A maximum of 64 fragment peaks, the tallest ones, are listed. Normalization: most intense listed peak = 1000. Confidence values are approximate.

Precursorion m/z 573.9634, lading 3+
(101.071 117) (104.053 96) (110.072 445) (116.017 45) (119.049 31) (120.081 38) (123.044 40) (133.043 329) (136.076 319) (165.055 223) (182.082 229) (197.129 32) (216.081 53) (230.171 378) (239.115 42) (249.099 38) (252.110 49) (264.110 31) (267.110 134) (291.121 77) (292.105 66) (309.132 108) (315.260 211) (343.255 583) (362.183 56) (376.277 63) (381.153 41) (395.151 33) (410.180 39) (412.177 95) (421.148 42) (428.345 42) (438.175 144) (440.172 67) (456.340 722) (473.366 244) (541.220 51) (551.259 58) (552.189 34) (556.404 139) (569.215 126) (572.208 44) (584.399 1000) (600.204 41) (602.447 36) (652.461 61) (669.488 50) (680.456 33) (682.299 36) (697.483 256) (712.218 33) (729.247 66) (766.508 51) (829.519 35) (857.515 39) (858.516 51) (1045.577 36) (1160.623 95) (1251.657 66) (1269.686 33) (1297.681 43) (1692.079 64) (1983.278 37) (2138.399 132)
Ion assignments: 101.07 (imm(Q)), 104.05 (imm(M)), 110.07 (imm(H)), 133.04 (imm(C(cam))), 136.08 (imm(Y)), 182.08 (y1), 230.17 (intact tag), 239.12 (int HE-CO), 249.10 (int HE-H2O), 252.11 (int NH), 267.11 (int HE), 309.13 (int GNH), 315.26 (a1), 343.26 (b1), 381.15 (int NHE), 428.35 (a2), 438.18 (int GNHE), 440.17 (int MGNH), 456.34 (b2), 556.40 (a3), 584.40 (b3), 669.49 (a4), 680.46 (b4-NH3), 697.48 (b4), 829.52 (a5), 857.52 (b5), 1045.58 (b7)
Candidate peptides:
#1 (+229.16)-ILQLC(+57.02)MGNHELY (secure, 99%)
Modified residues: a TMT 6/10/11-plex tag on the N-terminus and carbamidomethylation on C5; Molecular formula: C73[13C]4H123N18[15N]O21S2; Calculated mass: 1718.8687 Da; Share of listed intensity explained: 71%; Backbone bonds with an ion: 7 of 11; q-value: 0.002; Species: Homo sapiens; Precursor neutral mass: 1718.868 Da; Specificity: one end was not made by the enzyme

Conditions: Origin (species): Homo sapiens. Experimental condition: strain: iPSC line with NKX2-1 GFP and SFTPC tdTomato reporters; material: iPSC-derived alveolar epithelial type 2 cells; genotype: doxycycline-inducible KRAS G12D in AAVS1; extract: whole proteome; tmt mix: doxycycline vs vehicle. Digest: trypsin. MS instrument: Q Exactive HF-X. Fragment peaks have been charge-reduced to 1+ wherever their charge could be determined.